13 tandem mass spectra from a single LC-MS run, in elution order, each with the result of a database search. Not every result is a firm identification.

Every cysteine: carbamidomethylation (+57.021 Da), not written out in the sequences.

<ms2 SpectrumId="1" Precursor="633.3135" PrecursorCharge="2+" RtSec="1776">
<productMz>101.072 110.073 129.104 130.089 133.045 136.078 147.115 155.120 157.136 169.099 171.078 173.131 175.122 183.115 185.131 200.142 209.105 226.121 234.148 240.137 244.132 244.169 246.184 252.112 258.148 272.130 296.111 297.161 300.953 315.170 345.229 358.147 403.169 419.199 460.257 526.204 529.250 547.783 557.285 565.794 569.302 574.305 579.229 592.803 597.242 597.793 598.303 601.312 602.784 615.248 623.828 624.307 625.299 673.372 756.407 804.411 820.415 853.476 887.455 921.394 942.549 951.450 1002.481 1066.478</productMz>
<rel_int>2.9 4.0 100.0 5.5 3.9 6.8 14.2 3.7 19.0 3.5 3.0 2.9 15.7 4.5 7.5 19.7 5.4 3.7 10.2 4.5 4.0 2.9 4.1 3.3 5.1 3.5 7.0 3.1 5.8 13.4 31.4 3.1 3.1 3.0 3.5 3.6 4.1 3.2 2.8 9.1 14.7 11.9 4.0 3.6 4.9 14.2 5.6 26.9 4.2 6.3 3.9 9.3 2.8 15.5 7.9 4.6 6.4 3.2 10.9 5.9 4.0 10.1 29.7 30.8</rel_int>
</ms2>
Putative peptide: AKDMM(ox)VNDGIR 55% / AKDM(ox)MVNDGIR 45%
Precursor neutral mass: 1264.612 Da
Peak assignments under the best match: 175.122 y1 +R; 345.229 y3 +GI; 460.257 y4 +D; 574.305 y5 +N; 673.372 y6 +V; 820.415 y7 +M(ox); 951.450 y8 +M; 1066.478 y9 +D; 597.793 y10 2+ +K; 200.142 b2 +AK; 315.170 b3 +D; 921.394 b8; 756.407 y7-CH4SO; 887.455 y8-CH4SO; 1002.481 y9-CH4SO; 565.794 y10-CH4SO 2+; 183.115 b2-NH3; 297.161 b3-H2O; 529.250 b5-CH4SO; 601.312 parent-CH4SO 2+; 624.307 parent-H2O 2+

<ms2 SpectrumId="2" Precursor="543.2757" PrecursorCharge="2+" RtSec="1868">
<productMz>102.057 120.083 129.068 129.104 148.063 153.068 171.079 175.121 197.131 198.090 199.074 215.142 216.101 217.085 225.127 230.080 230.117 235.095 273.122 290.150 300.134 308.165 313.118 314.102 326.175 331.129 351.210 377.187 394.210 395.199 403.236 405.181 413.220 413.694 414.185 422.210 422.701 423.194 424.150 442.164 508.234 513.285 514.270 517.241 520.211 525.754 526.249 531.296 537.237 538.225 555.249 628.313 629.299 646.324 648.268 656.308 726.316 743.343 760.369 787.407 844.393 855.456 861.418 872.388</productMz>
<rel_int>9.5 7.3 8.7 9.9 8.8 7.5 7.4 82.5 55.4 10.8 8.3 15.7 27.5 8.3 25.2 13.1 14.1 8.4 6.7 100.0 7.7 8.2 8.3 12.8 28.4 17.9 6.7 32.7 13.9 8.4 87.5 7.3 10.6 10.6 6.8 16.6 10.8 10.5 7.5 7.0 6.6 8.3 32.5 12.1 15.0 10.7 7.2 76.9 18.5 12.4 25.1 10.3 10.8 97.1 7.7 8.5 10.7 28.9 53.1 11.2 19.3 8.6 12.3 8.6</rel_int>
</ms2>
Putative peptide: E(-h2o)LTNDQLDR 85% / another sequence or form 15%
Precursor neutral mass: 1084.537 Da
Peak assignments: 175.121 y1 +R; 290.150 y2 +D; 403.236 y3 +L; 531.296 y4 +Q; 646.324 y5 +D; 760.369 y6 +N; 861.418 y7 +T; 225.127 b2 +E(-h2o)L; 326.175 b3 +T; 555.249 b5 +ND; 273.122 y2-NH3; 513.285 y4-H2O; 514.270 y4-NH3; 628.313 y5-H2O; 629.299 y5-NH3; 743.343 y6-NH3; 844.393 y7-NH3; 422.701 y7-NH3 2+; 308.165 b3-H2O; 422.210 b4-H2O; 423.194 b4-NH3; 537.237 b5-H2O; 538.225 b5-NH3; 197.131 a2; 198.090 internal-TN-H2O; 215.142 internal-LT; 216.101 internal-TN; 230.080 internal-ND; 313.118 internal-TND-H2O; 331.129 internal-TND

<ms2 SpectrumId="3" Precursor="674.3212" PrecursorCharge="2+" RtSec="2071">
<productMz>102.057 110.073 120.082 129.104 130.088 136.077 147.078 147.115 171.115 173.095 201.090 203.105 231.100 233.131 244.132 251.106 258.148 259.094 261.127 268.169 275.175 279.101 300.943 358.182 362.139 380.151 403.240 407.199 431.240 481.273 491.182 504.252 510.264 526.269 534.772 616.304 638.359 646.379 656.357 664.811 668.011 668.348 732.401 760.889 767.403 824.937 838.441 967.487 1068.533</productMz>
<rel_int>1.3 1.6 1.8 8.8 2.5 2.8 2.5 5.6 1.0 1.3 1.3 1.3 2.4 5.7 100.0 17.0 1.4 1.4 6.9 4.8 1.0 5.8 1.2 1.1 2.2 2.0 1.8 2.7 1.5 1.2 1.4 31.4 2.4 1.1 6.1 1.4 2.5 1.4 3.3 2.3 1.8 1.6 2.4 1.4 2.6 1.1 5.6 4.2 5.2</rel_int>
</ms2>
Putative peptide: DYTEAEKSFEK at M+1 99%
Precursor neutral mass: 1346.628 Da (M+1 peak)
Peak assignments: 147.115 y1 +K; 510.264 y4 +SFE; 638.359 y5 +K; 767.403 y6 +E; 838.441 y7 +A; 967.487 y8 +E; 1068.533 y9 +T; 534.772 y9 2+; 616.304 y10 2+ +Y; 279.101 b2 +DY; 380.151 b3 +T; 129.104 y1-H2O; 130.088 y1-NH3; 258.148 y2-H2O; 362.139 b3-H2O; 491.182 b4-H2O; 251.106 a2; 664.811 parent-H2O 2+; 102.057 imm(E); 120.082 imm(F); 136.077 imm(Y)

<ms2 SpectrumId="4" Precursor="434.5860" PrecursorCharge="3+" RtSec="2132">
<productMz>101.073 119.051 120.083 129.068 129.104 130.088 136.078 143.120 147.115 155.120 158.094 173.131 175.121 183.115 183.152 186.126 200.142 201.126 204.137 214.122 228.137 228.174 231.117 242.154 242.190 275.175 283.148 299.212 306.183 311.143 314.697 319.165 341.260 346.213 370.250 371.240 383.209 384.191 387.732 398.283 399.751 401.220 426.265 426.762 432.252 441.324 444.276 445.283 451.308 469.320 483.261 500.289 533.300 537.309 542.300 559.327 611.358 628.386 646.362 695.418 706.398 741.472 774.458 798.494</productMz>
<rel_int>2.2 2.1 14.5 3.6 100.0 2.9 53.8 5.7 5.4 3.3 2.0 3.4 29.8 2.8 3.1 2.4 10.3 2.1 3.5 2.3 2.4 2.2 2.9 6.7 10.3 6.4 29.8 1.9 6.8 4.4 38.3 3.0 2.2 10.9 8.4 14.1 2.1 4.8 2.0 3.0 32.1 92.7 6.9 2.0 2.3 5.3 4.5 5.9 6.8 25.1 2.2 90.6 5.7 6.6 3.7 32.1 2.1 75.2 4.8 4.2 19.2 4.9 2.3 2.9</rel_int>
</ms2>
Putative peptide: NIADIKDDIKR at M+1 65% / another sequence or form 35%
Precursor neutral mass: 1300.736 Da (M+1 peak)
Peak assignments: 175.121 y1 +R; 646.362 y5; 774.458 y6 +K; 387.732 y6 2+; 444.276 y7 2+ +I; 537.309 y9 2+ +AD; 228.137 b2 +NI; 158.094 y1-NH3; 200.142 a2

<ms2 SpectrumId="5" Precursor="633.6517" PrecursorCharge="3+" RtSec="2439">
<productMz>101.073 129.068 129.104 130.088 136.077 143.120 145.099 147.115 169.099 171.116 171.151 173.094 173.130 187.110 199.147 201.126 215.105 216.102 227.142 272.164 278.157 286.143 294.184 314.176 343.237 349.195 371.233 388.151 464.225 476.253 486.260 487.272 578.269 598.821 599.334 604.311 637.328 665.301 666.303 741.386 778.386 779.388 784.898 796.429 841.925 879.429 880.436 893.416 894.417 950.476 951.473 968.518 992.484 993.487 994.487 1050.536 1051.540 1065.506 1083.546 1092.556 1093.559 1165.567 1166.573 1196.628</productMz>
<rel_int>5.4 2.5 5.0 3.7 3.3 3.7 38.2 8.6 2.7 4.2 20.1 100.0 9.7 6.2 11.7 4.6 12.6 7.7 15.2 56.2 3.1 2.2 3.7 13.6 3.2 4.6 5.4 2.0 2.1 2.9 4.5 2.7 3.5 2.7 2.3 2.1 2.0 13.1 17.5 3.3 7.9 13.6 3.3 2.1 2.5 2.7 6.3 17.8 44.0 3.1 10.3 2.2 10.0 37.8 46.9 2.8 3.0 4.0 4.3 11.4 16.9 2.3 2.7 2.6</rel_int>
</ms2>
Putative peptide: TNNSGDIIDTATKYEGAK at M+1 90%
Organism: Carnobacterium divergens | Precursor neutral mass: 1897.933 Da (M+1 peak)
Peak assignments: 147.115 y1 +K; 796.429 y7; 968.518 y9 +TA; 1083.546 y10 +D; 1196.628 y11 +I; 598.821 y11 2+; 741.386 y14 2+ +GDI; 784.898 y15 2+ +S; 841.925 y16 2+ +N; 216.102 b2 +TN; 129.104 y1-H2O; 130.088 y1-NH3; 201.126 y2-NH3; 476.253 y9-NH3 2+; 136.077 imm(Y)

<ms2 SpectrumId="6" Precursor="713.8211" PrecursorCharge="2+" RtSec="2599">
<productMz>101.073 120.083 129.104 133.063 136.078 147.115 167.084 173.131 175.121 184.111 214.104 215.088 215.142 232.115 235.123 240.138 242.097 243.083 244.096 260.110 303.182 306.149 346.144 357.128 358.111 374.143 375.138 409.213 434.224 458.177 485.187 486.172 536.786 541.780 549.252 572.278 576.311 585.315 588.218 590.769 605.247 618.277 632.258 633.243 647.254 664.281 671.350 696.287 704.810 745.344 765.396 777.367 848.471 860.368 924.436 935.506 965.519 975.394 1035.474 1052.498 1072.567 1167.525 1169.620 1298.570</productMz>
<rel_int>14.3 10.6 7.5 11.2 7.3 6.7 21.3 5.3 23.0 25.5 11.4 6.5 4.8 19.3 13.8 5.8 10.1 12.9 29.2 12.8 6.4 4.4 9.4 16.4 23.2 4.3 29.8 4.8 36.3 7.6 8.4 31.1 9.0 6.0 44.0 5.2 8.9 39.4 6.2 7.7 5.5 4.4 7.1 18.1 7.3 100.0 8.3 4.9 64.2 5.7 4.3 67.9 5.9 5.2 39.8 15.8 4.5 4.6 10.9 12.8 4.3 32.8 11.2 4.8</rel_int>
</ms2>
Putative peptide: QMDQFLN(deam)DMQR 99%
Precursor neutral mass: 1425.628 Da
Peak assignments: 175.121 y1 +R; 303.182 y2 +Q; 434.224 y3 +M; 549.252 y4 +D; 664.281 y5 +N(deam); 777.367 y6 +L; 924.436 y7 +F; 1052.498 y8 +Q; 1167.525 y9 +D; 1298.570 y10 +M; 260.110 b2 +QM; 375.138 b3 +D; 647.254 y5-NH3; 1035.474 y8-NH3; 242.097 b2-H2O; 243.083 b2-NH3; 357.128 b3-H2O; 358.111 b3-NH3; 485.187 b4-H2O; 486.172 b4-NH3; 632.258 b5-H2O; 633.243 b5-NH3; 745.344 b6-H2O; 860.368 b7-H2O; 975.394 b8-H2O; 101.073 a1; 232.115 a2; 704.810 parent-H2O 2+; 244.096 internal-DQ; 120.083 imm(F)

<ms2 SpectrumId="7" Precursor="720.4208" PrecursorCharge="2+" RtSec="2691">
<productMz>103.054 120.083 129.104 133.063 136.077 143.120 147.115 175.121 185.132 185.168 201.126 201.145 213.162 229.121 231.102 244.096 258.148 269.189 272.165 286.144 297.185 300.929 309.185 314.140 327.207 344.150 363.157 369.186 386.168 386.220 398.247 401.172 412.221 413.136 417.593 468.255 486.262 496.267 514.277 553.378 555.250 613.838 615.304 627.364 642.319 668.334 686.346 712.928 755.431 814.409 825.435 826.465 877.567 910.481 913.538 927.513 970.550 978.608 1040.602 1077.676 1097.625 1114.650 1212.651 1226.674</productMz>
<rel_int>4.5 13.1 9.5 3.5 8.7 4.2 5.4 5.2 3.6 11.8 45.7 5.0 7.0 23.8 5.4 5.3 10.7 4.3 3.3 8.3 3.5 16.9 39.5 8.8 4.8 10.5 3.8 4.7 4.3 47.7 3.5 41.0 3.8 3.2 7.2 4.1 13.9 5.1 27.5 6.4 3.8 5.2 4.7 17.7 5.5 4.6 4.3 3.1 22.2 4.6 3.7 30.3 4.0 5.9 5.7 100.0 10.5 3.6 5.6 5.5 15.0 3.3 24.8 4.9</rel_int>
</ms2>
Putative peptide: IVNAAGPWVDKLR at M+1 45% / another sequence or form 55%
Precursor neutral mass: 1438.827 Da (M+1 peak)
Peak assignments: 175.121 y1 +R; 913.538 y7; 970.550 y8 +G; 1226.674 y11 +NAA; 613.838 y11 2+; 213.162 b2 +IV; 327.207 b3 +N; 398.247 b4 +A; 185.168 a2

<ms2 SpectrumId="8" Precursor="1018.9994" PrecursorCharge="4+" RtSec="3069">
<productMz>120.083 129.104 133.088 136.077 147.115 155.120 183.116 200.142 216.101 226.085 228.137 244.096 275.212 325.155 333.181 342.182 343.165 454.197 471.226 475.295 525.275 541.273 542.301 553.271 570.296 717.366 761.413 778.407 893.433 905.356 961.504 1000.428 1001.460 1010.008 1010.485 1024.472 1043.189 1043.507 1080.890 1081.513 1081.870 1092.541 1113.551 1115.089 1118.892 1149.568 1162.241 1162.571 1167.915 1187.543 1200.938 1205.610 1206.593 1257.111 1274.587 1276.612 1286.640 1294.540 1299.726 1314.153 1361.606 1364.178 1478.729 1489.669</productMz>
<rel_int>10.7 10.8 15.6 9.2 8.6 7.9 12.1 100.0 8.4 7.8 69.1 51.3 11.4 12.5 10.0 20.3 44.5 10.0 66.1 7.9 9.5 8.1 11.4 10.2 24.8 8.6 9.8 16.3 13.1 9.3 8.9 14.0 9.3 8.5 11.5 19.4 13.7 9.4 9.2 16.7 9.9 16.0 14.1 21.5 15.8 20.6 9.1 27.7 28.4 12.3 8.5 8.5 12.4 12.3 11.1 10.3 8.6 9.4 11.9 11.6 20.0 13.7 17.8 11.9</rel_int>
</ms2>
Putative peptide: NINEVFNNN(deam)GNLTITNPNKIENIQSSYMDSSEAEKK at M+2 55% / NINEVFNN(deam)NGNLTITNPNKIENIQSSYMDSSEAEKK at M+2 10% / NINEVFNNNGN(deam)LTITNPNKIENIQSSYMDSSEAEKK at M+2 10% / NINEVFN(deam)NNGNLTITNPNKIENIQSSYMDSSEAEKK at M+2 10% / another sequence or form 15%
Organism: Carnobacterium divergens | Precursor neutral mass: 4071.968 Da (M+2 peak)
Peak assignments under the best match: 147.115 y1 +K; 275.212 y2 +K; 475.295 y4 +AE; 778.407 y7 +SSE; 893.433 y8 +D; 1024.472 y9 +M; 1187.543 y10 +Y; 1361.606 y12 +SS; 1489.669 y13 +Q; 1149.568 y20 2+; 1206.593 y21 2+ +N; 1257.111 y22 2+ +T; 1364.178 y24 2+ +TI; 228.137 b2 +NI; 342.182 b3 +N; 471.226 b4 +E; 570.296 b5 +V; 717.366 b6 +F; 129.104 y1-H2O; 325.155 b3-NH3; 454.197 b4-NH3; 553.271 b5-NH3; 200.142 a2; 542.301 a5; 216.101 internal-TN; 226.085 internal-NE-H2O; 244.096 internal-NE; 343.165 internal-NEV; 120.083 imm(F); 136.077 imm(Y)

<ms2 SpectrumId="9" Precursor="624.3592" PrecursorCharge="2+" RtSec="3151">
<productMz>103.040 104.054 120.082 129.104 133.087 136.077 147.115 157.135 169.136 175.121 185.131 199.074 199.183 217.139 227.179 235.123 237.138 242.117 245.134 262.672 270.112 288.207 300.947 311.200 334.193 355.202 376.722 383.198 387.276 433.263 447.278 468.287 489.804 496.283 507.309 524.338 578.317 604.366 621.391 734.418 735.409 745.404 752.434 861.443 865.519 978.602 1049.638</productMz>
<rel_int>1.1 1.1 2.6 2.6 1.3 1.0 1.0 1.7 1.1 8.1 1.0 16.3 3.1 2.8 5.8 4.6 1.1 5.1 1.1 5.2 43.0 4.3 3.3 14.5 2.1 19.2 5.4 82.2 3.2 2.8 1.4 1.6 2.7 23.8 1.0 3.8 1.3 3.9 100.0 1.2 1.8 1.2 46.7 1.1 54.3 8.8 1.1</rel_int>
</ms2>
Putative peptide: TN(-nh3)AILMPHVIR 75% / another sequence or form 25%
Precursor neutral mass: 1246.704 Da
Peak assignments: 175.121 y1 +R; 288.207 y2 +I; 387.276 y3 +V; 524.338 y4 +H; 621.391 y5 +P; 311.200 y5 2+; 752.434 y6 +M; 376.722 y6 2+; 865.519 y7 +L; 433.263 y7 2+; 978.602 y8 +I; 489.804 y8 2+; 1049.638 y9 +A; 199.074 b2 +TN(-nh3); 270.112 b3 +A; 383.198 b4 +I; 496.283 b5 +L; 861.443 b8 +MPH; 507.309 y4-NH3; 604.366 y5-NH3; 735.409 y6-NH3; 242.117 a3; 355.202 a4; 468.287 a5; 157.135 internal-AI-CO; 185.131 internal-AI; 199.183 internal-IL-CO; 217.139 internal-LM-CO; 227.179 internal-IL; 235.123 internal-PH; 237.138 internal-HV; 245.134 internal-LM; 334.193 internal-PHV; 447.278 internal-PHVI; 104.054 imm(M)

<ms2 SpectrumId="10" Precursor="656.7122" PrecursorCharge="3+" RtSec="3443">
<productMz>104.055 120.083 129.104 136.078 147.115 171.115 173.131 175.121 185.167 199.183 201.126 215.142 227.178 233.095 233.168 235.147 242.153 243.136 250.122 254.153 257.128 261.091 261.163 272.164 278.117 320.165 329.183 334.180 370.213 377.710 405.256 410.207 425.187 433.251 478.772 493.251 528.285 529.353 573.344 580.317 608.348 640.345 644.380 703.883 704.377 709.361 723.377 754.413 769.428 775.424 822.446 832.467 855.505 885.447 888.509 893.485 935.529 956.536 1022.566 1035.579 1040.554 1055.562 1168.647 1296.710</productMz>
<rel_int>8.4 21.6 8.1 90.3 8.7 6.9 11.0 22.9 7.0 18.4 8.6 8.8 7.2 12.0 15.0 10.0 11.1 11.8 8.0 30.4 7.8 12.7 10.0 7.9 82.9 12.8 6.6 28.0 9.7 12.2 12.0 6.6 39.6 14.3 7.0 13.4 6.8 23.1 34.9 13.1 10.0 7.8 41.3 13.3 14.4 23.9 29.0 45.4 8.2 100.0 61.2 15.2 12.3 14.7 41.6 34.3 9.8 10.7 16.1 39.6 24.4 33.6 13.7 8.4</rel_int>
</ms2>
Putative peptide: LNKYLAEISLVDQSFVK at M+1 90%
Organism: Carnobacterium divergens | Precursor neutral mass: 1967.115 Da (M+1 peak)
Peak assignments: 147.115 y1 +K; 608.348 y5; 723.377 y6 +D; 822.446 y7 +V; 935.529 y8 +L; 1022.566 y9 +S; 832.467 b7; 573.344 b10 2+ +ISL; 129.104 y1-H2O; 120.083 imm(F); 136.078 imm(Y)

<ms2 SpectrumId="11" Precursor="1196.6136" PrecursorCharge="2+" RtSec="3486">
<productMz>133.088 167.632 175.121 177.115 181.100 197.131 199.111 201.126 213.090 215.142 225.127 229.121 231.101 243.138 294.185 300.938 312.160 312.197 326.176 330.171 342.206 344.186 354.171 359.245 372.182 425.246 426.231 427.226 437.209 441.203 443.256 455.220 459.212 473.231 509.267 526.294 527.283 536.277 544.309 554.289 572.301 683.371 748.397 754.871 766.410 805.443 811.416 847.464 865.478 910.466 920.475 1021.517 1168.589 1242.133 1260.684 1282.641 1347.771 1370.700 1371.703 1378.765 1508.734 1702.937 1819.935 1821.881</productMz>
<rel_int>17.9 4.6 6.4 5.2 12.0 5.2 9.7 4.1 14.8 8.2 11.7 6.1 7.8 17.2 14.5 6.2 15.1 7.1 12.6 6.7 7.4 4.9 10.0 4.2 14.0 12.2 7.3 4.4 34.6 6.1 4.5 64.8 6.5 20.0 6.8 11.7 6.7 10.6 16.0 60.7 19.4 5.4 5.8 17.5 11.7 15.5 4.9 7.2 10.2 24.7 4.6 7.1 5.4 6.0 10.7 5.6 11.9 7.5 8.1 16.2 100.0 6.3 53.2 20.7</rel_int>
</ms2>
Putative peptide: ELETVPTIPENFTDFNGGAAIR at M+1 99%
Precursor neutral mass: 2391.213 Da (M+1 peak)
Peak assignments: 175.121 y1 +R; 359.245 y3 +AI; 805.443 y8; 920.475 y9 +D; 1021.517 y10 +T; 1168.589 y11 +F; 1282.641 y12 +N; 1508.734 y14 +PE; 754.871 y14 2+; 811.416 y15 2+ +I; 1819.935 y17 +PT; 910.466 y17 2+; 243.138 b2 +EL; 372.182 b3 +E; 473.231 b4 +T; 572.301 b5 +V; 1370.700 b12; 225.127 b2-H2O; 354.171 b3-H2O; 455.220 b4-H2O; 554.289 b5-H2O; 865.478 b8-H2O; 215.142 a2; 344.186 a3; 544.309 a5; 181.100 internal-PT-H2O; 197.131 internal-VP; 199.111 internal-PT; 201.126 internal-TV; 213.090 internal-ET-H2O; 231.101 internal-ET; 294.185 internal-PTI-H2O; 312.160 internal-ETV-H2O; 312.197 internal-PTI; 330.171 internal-ETV; 427.226 internal-ETVP; 443.256 internal-LETV; 1371.703 b12 isotope

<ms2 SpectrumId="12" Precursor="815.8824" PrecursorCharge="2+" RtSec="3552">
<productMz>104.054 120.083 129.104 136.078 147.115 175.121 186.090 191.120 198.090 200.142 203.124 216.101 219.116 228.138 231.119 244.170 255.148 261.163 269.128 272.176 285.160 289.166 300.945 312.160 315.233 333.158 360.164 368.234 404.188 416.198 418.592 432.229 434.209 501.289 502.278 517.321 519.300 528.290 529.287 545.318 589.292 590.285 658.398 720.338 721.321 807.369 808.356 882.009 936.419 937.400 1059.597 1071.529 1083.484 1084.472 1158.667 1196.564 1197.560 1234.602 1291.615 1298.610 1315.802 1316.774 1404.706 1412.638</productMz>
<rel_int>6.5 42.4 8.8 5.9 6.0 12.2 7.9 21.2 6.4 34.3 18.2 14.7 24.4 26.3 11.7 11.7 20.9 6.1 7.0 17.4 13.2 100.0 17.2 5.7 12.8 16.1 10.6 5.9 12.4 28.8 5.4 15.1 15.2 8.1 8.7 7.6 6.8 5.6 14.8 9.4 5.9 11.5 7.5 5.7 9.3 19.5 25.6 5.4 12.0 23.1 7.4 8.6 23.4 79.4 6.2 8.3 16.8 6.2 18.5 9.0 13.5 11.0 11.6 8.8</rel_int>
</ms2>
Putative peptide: FANTIFESMWN(deam)NR 95%
Organism: Carnobacterium divergens | Precursor neutral mass: 1629.750 Da
Peak assignments: 175.121 y1 +R; 289.166 y2 +N; 404.188 y3 +N(deam); 590.285 y4 +W; 721.321 y5 +M; 808.356 y6 +S; 937.400 y7 +E; 1084.472 y8 +F; 1197.560 y9 +I; 1298.610 y10 +T; 1412.638 y11 +N; 219.116 b2 +FA; 333.158 b3 +N; 434.209 b4 +T; 416.198 b4-H2O; 529.287 b5-H2O; 191.120 a2; 807.369 parent-NH3 2+; 186.090 internal-AN; 198.090 internal-NT-H2O; 216.101 internal-NT; 261.163 internal-IF; 104.054 imm(M); 120.083 imm(F)

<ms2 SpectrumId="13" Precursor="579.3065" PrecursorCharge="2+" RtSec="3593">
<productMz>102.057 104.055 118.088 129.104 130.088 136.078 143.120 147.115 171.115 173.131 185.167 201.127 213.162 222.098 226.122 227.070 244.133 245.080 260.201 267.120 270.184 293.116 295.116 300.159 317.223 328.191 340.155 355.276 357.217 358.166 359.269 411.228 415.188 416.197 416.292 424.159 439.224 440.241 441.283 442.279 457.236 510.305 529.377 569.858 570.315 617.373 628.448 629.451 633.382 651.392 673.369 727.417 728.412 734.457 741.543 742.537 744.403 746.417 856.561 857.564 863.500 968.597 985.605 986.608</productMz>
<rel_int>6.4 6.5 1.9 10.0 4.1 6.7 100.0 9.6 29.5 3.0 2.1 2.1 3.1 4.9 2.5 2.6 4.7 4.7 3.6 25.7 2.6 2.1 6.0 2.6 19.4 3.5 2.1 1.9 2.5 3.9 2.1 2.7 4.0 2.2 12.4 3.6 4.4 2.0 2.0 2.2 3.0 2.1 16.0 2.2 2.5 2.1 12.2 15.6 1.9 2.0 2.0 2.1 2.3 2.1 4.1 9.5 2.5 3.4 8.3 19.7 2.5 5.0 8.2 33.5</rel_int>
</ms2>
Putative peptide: MYEFLDKLV 45% / another sequence or form 55%
Precursor neutral mass: 1156.598 Da
Peak assignments: 118.088 y1 +V; 359.269 y3 +KL; 734.457 y6 +FLD; 863.500 y7 +E; 295.116 b2 +MY; 424.159 b3 +E; 213.162 y2-H2O; 267.120 a2; 102.057 imm(E); 104.055 imm(M); 136.078 imm(Y)

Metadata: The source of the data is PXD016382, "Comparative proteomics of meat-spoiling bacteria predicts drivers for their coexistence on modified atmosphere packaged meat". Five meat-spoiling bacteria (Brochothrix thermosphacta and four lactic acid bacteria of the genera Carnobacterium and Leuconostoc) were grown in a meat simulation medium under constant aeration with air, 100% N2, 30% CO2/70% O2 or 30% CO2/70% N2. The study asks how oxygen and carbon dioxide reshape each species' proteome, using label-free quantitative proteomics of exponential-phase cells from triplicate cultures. Experimental condition: material: bacterial cells; medium: meat simulation medium; time: exponential growth phase. The proteins were cleaved with trypsin. Instrument: Q Exactive HF-X, HCD.